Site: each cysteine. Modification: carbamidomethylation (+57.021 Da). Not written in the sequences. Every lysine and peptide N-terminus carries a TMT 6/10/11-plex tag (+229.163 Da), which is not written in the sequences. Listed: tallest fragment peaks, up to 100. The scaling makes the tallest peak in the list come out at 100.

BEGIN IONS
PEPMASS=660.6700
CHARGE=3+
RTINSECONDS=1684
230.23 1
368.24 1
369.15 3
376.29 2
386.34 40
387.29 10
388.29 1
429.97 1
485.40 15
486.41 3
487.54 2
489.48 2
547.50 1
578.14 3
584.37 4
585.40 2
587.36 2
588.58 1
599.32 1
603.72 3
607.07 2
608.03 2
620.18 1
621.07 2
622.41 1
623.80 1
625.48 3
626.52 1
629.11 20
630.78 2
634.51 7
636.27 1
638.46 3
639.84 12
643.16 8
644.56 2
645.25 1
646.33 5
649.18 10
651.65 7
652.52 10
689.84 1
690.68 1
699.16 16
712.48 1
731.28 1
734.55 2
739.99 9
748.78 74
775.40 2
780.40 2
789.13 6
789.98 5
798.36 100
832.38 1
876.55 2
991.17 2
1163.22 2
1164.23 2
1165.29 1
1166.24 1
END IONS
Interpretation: AASQSTTDYNQVVPNR (fairly confident, 90%)
Modifications: only the fixed ones
Calculated mass: 1978.9911 Da
Bonds covered: 6 of 15
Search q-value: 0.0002
Protein: Rho GTPase-activating protein 21 (ARHGAP21, Q5T5U3)
Protein's organism: Homo sapiens
Order not shown by the fragments: A1-Q4, S5-T6, T7-Y9, N10-Q11, P14-R16
Marked peaks: y3 = 386.34; y3+i = 387.29; y4 = 485.40; y4+i = 486.41; b9(2+) = 578.14; y5 = 584.37; y5+i = 585.40; b4 = 587.36; y10(2+) = 603.72; b11(2+) = 699.16; b12(2+) = 748.78; b13-H2O(2+) = 789.13; b13(2+) = 798.36

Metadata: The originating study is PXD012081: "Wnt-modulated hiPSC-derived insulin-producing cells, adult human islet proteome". The sample derives from Homo sapiens. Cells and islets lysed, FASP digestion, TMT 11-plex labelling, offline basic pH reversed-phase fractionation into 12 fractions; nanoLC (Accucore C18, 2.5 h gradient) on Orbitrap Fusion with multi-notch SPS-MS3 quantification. Protease: trypsin. MS instrument: Orbitrap Fusion | fragmentation: CID. Fragment m/z values are accurate only to about 0.5.